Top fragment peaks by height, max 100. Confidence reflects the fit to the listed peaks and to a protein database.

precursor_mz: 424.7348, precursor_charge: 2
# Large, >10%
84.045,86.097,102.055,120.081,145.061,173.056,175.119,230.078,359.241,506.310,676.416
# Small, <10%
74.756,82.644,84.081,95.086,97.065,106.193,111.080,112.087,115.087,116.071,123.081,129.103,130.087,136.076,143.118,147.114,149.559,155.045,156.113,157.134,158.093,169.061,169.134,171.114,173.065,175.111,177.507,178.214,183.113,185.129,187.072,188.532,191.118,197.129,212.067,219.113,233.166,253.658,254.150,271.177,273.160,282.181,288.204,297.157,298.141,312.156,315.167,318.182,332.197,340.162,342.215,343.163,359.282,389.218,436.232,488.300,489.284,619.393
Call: GGN[+0.9840]LFAIR
Estimated confidence: 0.80
Could also be: GN[+0.9840]GLFAIR (0.15)
Annotation under the best match: y1 = 175.119 | y2 = 288.204 | y3 = 359.241 | y4 = 506.310 | y4++ = 253.658 | y5 = 619.393 | b3 = 230.078 | b4 = 343.163 | y1-NH3 = 158.093 | y2-NH3 = 271.177 | y3-NH3 = 342.215 | y4-H2O = 488.300 | y4-NH3 = 489.284 | b3-H2O = 212.067 | a4 = 315.167 | int GN[+0.9840]-CO = 145.061 | int AI-CO = 157.134 | int GN[+0.9840] = 173.056 | int AI = 185.129 | int FA-CO = 191.118 | int FA = 219.113 | int LFA = 332.197 | immonium L/I = 86.097 | immonium R-NH3 = 112.087 | immonium F = 120.081

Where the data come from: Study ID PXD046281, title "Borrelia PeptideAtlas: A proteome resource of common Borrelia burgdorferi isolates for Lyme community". Sampled organism(s): Borreliella burgdorferi. Conditions of this sample: run type: fraction series; strain: B31-5A4; extract: total proteome, high pH reversed-phase fractionation; fraction: fraction 14.